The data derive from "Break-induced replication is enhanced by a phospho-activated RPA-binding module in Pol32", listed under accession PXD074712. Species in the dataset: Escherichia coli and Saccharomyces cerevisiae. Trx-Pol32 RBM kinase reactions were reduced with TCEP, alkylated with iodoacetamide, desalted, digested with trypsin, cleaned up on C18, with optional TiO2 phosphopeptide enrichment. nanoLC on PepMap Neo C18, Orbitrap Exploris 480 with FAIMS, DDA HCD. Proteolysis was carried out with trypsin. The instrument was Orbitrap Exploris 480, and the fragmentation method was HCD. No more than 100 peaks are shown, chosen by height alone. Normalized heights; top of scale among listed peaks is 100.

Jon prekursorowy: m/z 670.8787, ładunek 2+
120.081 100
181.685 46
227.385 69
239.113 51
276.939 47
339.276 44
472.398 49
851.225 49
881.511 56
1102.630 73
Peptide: HTLMLFGGIVPR
P(correct): 0.60
Close rivals: another sequence or form 0.40
Neutral mass: 1339.743 Da
Peak identities: 120.081 [imm. F] | 239.113 [b2] | 1102.630 [y10]